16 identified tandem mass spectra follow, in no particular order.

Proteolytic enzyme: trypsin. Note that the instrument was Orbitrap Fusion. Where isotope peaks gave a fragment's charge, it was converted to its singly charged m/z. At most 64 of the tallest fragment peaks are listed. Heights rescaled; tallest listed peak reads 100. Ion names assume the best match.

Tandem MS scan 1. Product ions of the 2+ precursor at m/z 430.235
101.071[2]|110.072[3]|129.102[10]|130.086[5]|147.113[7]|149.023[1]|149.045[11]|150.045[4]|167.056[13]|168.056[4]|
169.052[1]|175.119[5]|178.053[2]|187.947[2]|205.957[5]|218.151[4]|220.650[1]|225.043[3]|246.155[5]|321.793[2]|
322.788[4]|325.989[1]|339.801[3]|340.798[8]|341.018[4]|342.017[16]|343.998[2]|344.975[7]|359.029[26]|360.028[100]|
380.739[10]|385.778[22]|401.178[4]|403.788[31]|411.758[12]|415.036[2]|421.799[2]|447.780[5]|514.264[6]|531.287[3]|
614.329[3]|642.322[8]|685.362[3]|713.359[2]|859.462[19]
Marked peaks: 101.071: Imm-Q; 129.102: y1-H2O; 130.086: y1-NH3; 147.113: y1; 218.151: y2; 401.178: b3; 514.264: b4; 614.329: a5; 642.322: b5; 685.362: a6; 713.359: b6; 859.462: precursor
Hits:
- RDELQAK	strong, 90%
Monoisotopic mass: 858.4559 Da; Order taken from the database: R1-E3

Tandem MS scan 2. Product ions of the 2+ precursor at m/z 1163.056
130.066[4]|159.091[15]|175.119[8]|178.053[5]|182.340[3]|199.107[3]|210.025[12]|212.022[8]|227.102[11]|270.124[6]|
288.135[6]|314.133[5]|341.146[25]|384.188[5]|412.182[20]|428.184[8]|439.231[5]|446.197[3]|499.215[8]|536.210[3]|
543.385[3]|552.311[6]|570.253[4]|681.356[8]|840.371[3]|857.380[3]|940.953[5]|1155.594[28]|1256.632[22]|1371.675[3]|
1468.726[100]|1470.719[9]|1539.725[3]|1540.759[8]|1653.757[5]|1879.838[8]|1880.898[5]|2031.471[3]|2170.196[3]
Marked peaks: 159.091: Imm-W; 175.119: y1; 199.107: int TP; 227.102: int PE; 270.124: b2-H2O; 288.135: b2; 314.133: int SPE; 341.146: int PEN; 412.182: int PENA; 428.184: b4-H2O; 439.231: y3; 446.197: b4; 552.311: y4; 681.356: y5; 857.380: b8; 1155.594: y9; 1256.632: y10; 1371.675: y11; 1468.726: y12
Hits:
- WTASPENAPDTPTYIELTYR	very strong, 99%
Monoisotopic mass: 2324.0961 Da; Order taken from the database: W1-T2, A3-S4, P5-A8, P12-I15, T18-Y19

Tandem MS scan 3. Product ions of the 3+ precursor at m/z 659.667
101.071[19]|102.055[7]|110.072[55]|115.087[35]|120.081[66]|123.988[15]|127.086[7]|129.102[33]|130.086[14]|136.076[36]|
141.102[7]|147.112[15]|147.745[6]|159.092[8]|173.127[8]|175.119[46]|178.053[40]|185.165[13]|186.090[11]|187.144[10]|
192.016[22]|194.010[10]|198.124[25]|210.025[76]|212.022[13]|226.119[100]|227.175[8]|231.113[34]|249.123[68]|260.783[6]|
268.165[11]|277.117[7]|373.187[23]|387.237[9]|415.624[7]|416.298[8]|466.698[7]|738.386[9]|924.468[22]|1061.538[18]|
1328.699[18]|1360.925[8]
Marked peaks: 101.071: Imm-Q; 102.055: a1; 110.072: Imm-H; 120.081: Imm-F; 136.076: Imm-Y; 175.119: y1; 249.123: a2; 268.165: int PAV; 277.117: b2; 373.187: int FPQ; 416.298: y3; 738.386: y12++; 1061.538: y8; 1328.699: y11
Hits:
- EFPQFPAVHTYEDLKR	strong, 90%
Monoisotopic mass: 1975.9792 Da; Order taken from the database: E1-F2, P3-Q4, P6-V8, H9-D13, L14-K15

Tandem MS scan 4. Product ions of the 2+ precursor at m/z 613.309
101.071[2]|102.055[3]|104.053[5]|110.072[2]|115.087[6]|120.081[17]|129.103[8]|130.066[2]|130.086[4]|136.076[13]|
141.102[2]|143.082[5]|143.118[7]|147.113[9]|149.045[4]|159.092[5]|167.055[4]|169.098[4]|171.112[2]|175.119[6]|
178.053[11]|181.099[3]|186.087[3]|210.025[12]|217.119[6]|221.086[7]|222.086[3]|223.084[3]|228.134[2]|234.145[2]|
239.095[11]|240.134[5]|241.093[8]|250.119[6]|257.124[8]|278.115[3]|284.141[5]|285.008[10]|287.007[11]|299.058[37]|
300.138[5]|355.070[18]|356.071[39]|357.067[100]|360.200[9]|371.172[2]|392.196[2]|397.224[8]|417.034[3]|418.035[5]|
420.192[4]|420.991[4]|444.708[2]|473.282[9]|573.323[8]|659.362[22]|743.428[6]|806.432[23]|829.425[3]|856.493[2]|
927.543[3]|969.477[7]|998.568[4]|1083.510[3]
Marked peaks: 101.071: Imm-Q; 115.087: a2; 120.081: Imm-F; 136.076: Imm-Y; 143.082: b2; 159.092: Imm-W; 175.119: y1; 257.124: b3; 360.200: y3; 392.196: a4; 420.192: b4; 473.282: y4; 659.362: y5; 806.432: y6
Hits:
- AANYFWLGQR	very strong, 99%
Monoisotopic mass: 1224.6040 Da; Order taken from the database: G8-Q9

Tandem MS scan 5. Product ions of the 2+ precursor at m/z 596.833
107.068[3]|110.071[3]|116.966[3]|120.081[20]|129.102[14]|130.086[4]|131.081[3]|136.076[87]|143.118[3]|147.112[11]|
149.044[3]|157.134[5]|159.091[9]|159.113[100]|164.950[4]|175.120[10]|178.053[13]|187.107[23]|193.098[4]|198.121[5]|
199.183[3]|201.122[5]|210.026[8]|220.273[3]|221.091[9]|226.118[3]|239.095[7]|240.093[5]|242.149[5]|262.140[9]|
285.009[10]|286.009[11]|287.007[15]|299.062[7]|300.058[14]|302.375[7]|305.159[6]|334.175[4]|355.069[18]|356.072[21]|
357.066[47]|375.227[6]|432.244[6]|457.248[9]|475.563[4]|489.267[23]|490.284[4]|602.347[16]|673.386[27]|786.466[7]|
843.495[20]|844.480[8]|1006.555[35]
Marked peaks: 129.102: y1-H2O; 130.086: y1-NH3; 136.076: Imm-Y; 147.112: y1; 159.113: a2; 187.107: b2; 193.098: int YG-CO; 221.091: int YG; 242.149: int GLA; 262.140: y2; 334.175: int YGL; 375.227: y3; 432.244: y4; 489.267: y5; 602.347: y6; 673.386: y7; 786.466: y8; 843.495: y9; 1006.555: y10
Hits:
- SVYGLALGGLDK	very strong, 99%
Monoisotopic mass: 1191.6499 Da; Order taken from the database: S1-V2

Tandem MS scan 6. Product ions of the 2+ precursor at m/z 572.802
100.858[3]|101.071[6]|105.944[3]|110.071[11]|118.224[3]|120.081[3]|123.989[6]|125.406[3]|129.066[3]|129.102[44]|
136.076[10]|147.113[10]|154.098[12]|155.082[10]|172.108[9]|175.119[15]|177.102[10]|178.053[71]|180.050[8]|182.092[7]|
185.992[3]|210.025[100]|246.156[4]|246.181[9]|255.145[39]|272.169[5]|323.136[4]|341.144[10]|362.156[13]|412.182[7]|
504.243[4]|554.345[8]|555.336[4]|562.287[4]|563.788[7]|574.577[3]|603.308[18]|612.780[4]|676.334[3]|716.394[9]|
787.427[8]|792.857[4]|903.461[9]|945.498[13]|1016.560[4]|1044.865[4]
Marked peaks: 101.071: a1; 172.108: a2; 175.119: y1; 182.092: b2-H2O; 246.156: y2; 341.144: b4-NH3; 412.182: b5-NH3; 504.243: y4; 563.788: precursor-H2O++; 603.308: y5; 716.394: y6; 787.427: y7; 945.498: y9
Hits:
- QASAAIVEEAR	very strong, 99%
Monoisotopic mass: 1143.5884 Da; Order taken from the database: Q1-A2, S3-A4

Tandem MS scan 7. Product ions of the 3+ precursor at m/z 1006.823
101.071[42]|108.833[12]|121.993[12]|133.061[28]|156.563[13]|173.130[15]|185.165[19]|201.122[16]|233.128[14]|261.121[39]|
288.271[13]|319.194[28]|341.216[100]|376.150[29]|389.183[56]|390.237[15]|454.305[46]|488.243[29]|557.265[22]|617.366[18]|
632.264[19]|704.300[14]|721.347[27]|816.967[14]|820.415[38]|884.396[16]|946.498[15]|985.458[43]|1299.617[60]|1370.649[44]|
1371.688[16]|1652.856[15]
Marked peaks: 101.071: Imm-Q; 185.165: a2; 201.122: y2-NH3; 233.128: int PY-CO; 261.121: int PY; 319.194: y3; 341.216: b3; 376.150: int PYD; 390.237: y4; 454.305: b4; 617.366: b5; 632.264: int PYDQQ; 721.347: y7; 884.396: y8; 946.498: b9; 985.458: y9; 1299.617: y13; 1370.649: y14
Hits:
- LVQLYGSGQPYDQQAAGGSLTYAEMATAK	strong, 90%
Monoisotopic mass: 3017.4441 Da; Order taken from the database: L1-Q3, G6-Q9, P10-A15, G17-L20, A23-M25, T27-K29

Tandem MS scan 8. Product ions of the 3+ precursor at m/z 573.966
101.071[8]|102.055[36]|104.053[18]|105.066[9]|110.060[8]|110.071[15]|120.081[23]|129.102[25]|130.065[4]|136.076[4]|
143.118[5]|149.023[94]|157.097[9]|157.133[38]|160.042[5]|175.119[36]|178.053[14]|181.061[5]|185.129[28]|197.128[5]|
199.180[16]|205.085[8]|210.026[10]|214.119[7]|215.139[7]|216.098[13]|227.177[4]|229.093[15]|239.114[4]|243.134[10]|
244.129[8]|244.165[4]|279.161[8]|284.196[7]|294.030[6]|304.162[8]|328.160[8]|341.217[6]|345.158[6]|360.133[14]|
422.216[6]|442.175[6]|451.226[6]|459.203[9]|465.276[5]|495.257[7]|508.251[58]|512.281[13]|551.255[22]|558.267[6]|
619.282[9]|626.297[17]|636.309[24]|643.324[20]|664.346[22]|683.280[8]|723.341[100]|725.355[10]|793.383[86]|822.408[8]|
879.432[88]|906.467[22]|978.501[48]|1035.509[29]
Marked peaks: 101.071: Imm-Q; 102.055: Imm-E; 104.053: Imm-M; 120.081: Imm-F; 129.102: int VG-CO; 157.097: int VG; 157.133: a2; 175.119: y1; 185.129: b2; 214.119: int VN; 216.098: int SQ; 229.093: int NN; 244.129: int GVS; 284.196: b3; 304.162: y2; 328.160: int VNN; 345.158: int NMV; 360.133: int NNM; 451.226: y3; 459.203: int VNNM; 495.257: b5-NH3; 508.251: y4; 512.281: b5; 619.282: y5-NH3; 626.297: b6-NH3; 636.309: y5; 643.324: b6; 723.341: y6; 822.408: y7; 879.432: y8; 978.501: y9
Hits:
- ALVNNMVVGVSQGFER	very strong, 99%
Monoisotopic mass: 1718.8774 Da; Order taken from the database: A1-L2

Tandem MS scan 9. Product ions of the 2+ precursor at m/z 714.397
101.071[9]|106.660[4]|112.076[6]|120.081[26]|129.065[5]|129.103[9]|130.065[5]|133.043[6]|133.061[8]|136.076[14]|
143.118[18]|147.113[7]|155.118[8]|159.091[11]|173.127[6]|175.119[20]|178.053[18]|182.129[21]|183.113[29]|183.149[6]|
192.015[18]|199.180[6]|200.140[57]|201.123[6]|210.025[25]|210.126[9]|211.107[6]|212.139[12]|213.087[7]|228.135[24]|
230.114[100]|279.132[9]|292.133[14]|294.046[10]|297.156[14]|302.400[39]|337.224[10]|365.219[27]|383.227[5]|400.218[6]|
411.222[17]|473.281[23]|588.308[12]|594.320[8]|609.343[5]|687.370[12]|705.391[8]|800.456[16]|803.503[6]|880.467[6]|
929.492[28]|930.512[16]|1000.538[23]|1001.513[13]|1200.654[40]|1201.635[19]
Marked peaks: 101.071: a1; 175.119: y1; 200.140: a2; 210.126: b2-H2O; 211.107: b2-NH3; 228.135: b2; 297.156: b3-H2O; 411.222: b4-NH3; 473.281: y4; 588.308: y5; 687.370: y6; 705.391: precursor-H2O++; 800.456: y7; 929.492: y8; 1000.538: y9; 1200.654: y11
Hits:
- QVSLAELVDLANR	very strong, 99%
Monoisotopic mass: 1426.7780 Da; Order taken from the database: Q1-V2, S3-L4, L10-N12

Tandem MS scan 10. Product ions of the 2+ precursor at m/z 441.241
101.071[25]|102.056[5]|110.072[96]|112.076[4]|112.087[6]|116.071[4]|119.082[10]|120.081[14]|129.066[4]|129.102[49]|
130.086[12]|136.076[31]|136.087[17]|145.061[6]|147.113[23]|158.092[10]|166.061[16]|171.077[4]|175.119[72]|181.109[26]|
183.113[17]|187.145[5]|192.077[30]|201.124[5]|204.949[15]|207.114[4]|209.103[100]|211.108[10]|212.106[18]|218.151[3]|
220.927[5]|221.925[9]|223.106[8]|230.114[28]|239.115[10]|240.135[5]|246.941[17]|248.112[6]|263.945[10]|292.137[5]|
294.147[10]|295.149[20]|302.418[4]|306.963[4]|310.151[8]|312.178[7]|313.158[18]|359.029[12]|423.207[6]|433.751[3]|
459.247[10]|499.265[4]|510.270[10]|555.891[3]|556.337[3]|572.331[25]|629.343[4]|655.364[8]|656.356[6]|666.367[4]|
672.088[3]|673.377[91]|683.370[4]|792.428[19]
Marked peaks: 110.072: Imm-H; 112.087: Imm-R-NH3; 120.081: Imm-F; 158.092: y1-NH3; 175.119: y1; 181.109: a2; 209.103: b2; 239.115: int HT; 292.137: b3-H2O; 295.149: y2-NH3; 310.151: b3; 312.178: y2; 459.247: y3; 499.265: int HTLF; 572.331: y4; 655.364: y5-H2O; 656.356: y5-NH3; 673.377: y5; 792.428: y6-H2O
Hits:
- AHTLFHR	very strong, 99%
Monoisotopic mass: 880.4668 Da; Order taken from the database: A1-H2

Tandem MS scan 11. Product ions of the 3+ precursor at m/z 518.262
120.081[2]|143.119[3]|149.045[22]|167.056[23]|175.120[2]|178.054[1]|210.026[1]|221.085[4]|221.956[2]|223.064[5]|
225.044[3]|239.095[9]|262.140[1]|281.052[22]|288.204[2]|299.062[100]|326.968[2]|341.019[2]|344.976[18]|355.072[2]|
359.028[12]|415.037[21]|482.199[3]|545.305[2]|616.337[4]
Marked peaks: 175.120: y1; 288.204: y2; 482.199: b5; 545.305: y4; 616.337: y5
Hits:
- DHSAALNDLAQELR	strong, 90%
Monoisotopic mass: 1551.7641 Da; Order taken from the database: D1-A5, L6-L9, Q11-E12

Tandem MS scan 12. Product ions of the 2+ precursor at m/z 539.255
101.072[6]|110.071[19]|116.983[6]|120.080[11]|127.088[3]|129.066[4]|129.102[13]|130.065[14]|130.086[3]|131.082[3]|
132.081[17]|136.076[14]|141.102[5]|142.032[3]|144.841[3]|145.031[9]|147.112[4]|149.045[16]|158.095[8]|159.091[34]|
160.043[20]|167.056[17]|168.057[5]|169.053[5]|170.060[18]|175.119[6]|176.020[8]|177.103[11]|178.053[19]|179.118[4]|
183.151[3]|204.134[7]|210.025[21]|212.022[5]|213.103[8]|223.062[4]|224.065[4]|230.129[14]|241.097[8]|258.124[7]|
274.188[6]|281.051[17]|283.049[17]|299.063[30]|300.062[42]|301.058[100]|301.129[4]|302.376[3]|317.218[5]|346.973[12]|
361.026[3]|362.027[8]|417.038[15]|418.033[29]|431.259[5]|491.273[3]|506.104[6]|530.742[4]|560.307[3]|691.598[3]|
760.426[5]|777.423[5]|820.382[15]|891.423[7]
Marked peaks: 129.102: y1-H2O; 130.086: y1-NH3; 147.112: y1; 159.091: Imm-W; 204.134: y2; 230.129: a2; 258.124: b2; 317.218: y3; 431.259: y4; 530.742: precursor-NH3++; 560.307: y5; 820.382: y7; 891.423: y8
Hits:
- WAMEENLGK	strong, 90%
Monoisotopic mass: 1076.4961 Da; Order taken from the database: M3-E4

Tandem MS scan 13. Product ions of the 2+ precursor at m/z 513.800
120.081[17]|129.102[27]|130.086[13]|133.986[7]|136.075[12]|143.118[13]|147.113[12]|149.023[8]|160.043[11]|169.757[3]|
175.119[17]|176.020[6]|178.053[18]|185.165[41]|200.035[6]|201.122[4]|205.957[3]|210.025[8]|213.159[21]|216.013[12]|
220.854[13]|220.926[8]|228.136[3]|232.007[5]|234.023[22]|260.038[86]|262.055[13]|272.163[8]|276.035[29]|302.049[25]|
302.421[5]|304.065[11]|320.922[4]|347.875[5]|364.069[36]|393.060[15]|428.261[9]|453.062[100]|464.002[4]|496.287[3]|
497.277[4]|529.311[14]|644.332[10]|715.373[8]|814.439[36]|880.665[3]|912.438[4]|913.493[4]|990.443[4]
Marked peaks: 175.119: y1; 185.165: a2; 213.159: b2; 428.261: y4; 529.311: y5; 644.332: y6; 715.373: y7; 814.439: y8; 913.493: y9
Hits:
- IVVADTPVGR	very strong, 99%
Monoisotopic mass: 1025.5869 Da; Order taken from the database: P7-G9

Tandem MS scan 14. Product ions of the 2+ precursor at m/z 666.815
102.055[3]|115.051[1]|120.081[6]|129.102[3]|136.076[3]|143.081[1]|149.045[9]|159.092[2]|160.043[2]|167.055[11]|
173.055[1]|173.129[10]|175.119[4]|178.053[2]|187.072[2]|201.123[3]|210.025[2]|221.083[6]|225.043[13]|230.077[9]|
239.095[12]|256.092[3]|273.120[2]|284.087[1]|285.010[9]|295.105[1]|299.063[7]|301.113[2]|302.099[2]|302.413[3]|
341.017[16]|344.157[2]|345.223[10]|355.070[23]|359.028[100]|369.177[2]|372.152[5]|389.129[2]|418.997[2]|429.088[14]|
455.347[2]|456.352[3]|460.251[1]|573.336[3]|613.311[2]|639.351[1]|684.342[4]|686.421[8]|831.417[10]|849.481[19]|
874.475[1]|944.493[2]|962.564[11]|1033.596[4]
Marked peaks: 102.055: Imm-E; 120.081: Imm-F; 173.055: b2; 175.119: y1; 284.087: b3-H2O; 302.099: b3; 389.129: b4; 613.311: y5; 684.342: y6; 831.417: y7; 944.493: y8
Hits:
- DGESLFAFSGFR	strong, 90%
Monoisotopic mass: 1331.6146 Da; Order taken from the database: D1-G2, F8-F11

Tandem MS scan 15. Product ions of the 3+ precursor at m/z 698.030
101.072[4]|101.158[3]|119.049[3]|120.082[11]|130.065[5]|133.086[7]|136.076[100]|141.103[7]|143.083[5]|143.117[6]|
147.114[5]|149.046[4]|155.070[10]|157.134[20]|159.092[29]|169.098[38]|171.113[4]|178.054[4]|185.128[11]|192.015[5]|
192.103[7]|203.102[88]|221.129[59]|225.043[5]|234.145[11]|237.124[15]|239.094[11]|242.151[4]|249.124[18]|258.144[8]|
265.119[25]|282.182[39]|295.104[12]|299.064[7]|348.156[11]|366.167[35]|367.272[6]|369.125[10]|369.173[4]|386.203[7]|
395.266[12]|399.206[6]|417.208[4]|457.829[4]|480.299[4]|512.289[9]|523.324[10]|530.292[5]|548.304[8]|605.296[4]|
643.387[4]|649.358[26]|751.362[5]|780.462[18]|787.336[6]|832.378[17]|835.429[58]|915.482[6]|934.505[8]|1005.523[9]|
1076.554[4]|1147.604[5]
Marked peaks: 136.076: Imm-Y; 147.114: y1; 157.134: a2; 159.092: Imm-W; 185.128: b2; 234.145: y2; 242.151: int GLA; 530.292: y5-H2O; 548.304: y5; 649.358: y6; 832.378: b8; 835.429: y7; 934.505: y8; 1005.523: y9; 1076.554: y10; 1147.604: y11
Hits:
- IANDTPYGLAAAVWTSNLSK	very strong, 99%
Monoisotopic mass: 2091.0637 Da; Order taken from the database: I1-A2, N3-G8, S16-L18

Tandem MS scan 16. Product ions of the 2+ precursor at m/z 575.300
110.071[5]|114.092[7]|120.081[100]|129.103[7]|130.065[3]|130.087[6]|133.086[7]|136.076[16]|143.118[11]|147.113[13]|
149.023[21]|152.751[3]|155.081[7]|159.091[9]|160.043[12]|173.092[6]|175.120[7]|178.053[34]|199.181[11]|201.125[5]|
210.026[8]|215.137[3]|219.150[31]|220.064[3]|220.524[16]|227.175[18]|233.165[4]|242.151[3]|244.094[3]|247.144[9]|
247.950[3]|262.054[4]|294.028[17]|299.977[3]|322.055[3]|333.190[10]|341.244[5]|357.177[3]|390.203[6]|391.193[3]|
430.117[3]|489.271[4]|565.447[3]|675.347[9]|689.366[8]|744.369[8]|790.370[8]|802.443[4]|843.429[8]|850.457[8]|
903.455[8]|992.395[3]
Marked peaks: 120.081: Imm-F; 129.103: y1-H2O; 130.087: y1-NH3; 147.113: y1; 159.091: Imm-W; 219.150: a2; 247.144: b2; 390.203: y3; 489.271: y4; 675.347: y5; 790.370: y6; 903.455: y7
Hits:
- FVLDWVNEK	very strong, 99%
Monoisotopic mass: 1148.5866 Da; Order taken from the database: F1-V2, N7-E8